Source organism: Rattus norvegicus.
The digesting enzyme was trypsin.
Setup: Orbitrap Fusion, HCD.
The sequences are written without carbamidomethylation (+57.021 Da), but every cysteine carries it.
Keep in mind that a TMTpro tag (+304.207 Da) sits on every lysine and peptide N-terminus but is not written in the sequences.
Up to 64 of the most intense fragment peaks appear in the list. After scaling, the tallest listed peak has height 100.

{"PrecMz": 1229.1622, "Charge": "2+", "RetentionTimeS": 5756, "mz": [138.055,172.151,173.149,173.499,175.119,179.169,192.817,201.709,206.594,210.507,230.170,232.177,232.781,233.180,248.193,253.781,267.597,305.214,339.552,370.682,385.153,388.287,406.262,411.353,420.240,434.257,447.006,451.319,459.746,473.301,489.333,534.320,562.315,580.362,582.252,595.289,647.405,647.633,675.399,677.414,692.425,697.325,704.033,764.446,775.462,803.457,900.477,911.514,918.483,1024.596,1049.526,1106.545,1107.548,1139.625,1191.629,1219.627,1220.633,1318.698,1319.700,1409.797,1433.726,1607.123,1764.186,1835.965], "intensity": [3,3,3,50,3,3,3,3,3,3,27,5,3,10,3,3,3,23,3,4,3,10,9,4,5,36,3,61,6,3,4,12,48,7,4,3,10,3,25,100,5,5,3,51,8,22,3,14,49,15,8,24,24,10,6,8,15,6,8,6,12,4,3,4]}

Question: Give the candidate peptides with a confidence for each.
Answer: EQLQDMGLVDLFSPEK (99%)

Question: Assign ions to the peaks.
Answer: {"305.214": "cleaved tag", "406.262": "a1", "434.257": "b1", "451.319": "y1", "534.320": "a2", "562.315": "b2", "580.362": "y2", "647.405": "a3", "675.399": "b3", "677.414": "y3", "764.446": "y4", "775.462": "a4", "803.457": "b4", "900.477": "b5-18", "911.514": "y5", "918.483": "b5", "1024.596": "y6", "1049.526": "b6", "1106.545": "b7", "1107.548": "b7 isotope", "1139.625": "y7", "1191.629": "a8", "1219.627": "b8", "1318.698": "b9", "1319.700": "b9 isotope", "1433.726": "b10"}